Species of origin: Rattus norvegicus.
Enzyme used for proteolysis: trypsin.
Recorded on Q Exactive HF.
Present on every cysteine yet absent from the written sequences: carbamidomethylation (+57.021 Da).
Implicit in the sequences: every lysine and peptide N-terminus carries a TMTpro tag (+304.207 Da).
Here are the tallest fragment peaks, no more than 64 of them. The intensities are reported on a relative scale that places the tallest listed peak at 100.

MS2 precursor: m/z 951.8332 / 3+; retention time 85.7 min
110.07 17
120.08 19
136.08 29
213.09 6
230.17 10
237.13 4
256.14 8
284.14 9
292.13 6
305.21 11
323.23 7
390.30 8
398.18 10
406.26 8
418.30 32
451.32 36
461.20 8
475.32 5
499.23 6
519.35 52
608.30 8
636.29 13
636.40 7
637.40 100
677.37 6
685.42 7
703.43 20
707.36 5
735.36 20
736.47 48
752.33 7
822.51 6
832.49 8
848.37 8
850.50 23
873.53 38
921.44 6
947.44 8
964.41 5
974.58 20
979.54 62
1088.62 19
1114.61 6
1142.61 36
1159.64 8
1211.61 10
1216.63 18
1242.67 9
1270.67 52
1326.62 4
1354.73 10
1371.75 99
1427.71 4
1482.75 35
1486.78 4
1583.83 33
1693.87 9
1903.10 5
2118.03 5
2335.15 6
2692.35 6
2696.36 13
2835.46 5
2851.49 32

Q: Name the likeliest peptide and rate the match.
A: LTPSFEYQPDPWNTHVWK
Match confidence: 99%
Alternative assignments: none in contention

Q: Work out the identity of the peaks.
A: 110.07 -> imm. H, 120.08 -> imm. F, 136.08 -> imm. Y, 213.09 -> PD internal, 237.13 -> HV internal, 256.14 -> PW-CO internal, 284.14 -> PW internal, 292.13 -> YQ internal, 305.21 -> tag ion, 390.30 -> a1, 398.18 -> PWN internal, 418.30 -> b1, 451.32 -> y1, 461.20 -> PSFE internal, 499.23 -> PWNT internal, 519.35 -> b2, 636.29 -> PWNTH internal, 637.40 -> y2, 677.37 -> y8-H2O 2+, 685.42 -> b4-H2O, 703.43 -> b4, 735.36 -> PWNTHV internal, 736.47 -> y3, 752.33 -> PSFEYQ internal, 822.51 -> a5, 832.49 -> b5-H2O, 850.50 -> b5, 873.53 -> y4, 974.58 -> y5, 979.54 -> b6, 1088.62 -> y6, 1114.61 -> a7, 1142.61 -> b7, 1242.67 -> a8, 1270.67 -> b8, 1354.73 -> y8-NH3, 1371.75 -> y8, 1482.75 -> b10, 1486.78 -> y9, 1583.83 -> y10, 1693.87 -> y11-H2O, 2118.03 -> b15, 2335.15 -> y16

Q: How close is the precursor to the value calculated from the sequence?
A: The theoretical m/z is 951.8334, which gives an error of -0.2 ppm.

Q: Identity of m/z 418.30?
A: m/z 418.30 is b1: the first residue (L), charge 1+.

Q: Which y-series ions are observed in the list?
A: y1, y2, y3, y4, y5, y6, y8, y9, y10 and y16.

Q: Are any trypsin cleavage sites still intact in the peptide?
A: Zero missed sites.